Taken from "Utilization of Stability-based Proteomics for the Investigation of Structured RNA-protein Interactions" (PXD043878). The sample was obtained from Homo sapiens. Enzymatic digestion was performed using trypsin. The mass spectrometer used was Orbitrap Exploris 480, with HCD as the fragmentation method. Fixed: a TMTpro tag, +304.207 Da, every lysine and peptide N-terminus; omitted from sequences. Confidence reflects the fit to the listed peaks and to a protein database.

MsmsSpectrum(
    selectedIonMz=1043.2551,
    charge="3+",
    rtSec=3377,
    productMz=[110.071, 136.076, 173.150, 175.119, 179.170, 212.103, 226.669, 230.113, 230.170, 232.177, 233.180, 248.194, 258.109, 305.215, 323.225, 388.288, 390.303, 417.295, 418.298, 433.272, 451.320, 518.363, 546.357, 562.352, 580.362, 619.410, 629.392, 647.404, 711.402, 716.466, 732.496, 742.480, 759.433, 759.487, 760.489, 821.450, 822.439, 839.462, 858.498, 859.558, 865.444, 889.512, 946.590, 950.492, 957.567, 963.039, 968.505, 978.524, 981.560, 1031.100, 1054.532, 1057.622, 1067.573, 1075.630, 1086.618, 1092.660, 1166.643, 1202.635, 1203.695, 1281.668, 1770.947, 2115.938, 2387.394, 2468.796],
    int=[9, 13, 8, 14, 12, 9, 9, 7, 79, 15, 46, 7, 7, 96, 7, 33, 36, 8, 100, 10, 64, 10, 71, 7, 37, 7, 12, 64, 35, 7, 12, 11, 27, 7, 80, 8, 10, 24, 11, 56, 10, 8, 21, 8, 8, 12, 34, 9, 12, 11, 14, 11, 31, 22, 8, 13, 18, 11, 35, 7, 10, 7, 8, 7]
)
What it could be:
1. LQTLVSEQPNKDVVEQMEK (confidence 0.99)
PTMs: only the fixed ones
Formula: C118[13C]21H234N28[15N]6O43S
Calculated monoisotopic mass: 3126.7416 Da
Intensity explained: 73%
Protein match: Kinectin (KTN1, Q86UP2)
Position in protein: 717-735
Organism: Homo sapiens
Observed mass: 3126.743 Da
Stretches of unproven order: P9-K11
Fragment matches:
m/z 451.32: y1
m/z 580.36: y2
m/z 711.40: y3
m/z 839.46: y4
m/z 968.51: y5
m/z 1067.57: y6
m/z 1166.64: y7
m/z 1281.67: y8
m/z 963.04: y11++
m/z 418.30: b1
m/z 546.36: b2
m/z 647.40: b3
m/z 760.49: b4
m/z 859.56: b5
m/z 946.59: b6
m/z 1075.63: b7
m/z 1203.70: b8
m/z 981.56: b12++
m/z 1031.10: b13++
m/z 562.35: y2-H2O
m/z 821.45: y4-H2O
m/z 822.44: y4-NH3
m/z 950.49: y5-H2O
m/z 629.39: b3-H2O
m/z 742.48: b4-H2O
m/z 1057.62: b7-H2O
m/z 390.30: a1
m/z 518.36: a2
m/z 619.41: a3
m/z 732.50: a4
m/z 212.10: int(PN)
m/z 230.11: int(QT)
m/z 258.11: int(EQ)
m/z 759.43: int(PNKD)
m/z 858.50: int(PNKDV)
m/z 957.57: int(PNKDVV)
m/z 305.22: tag ion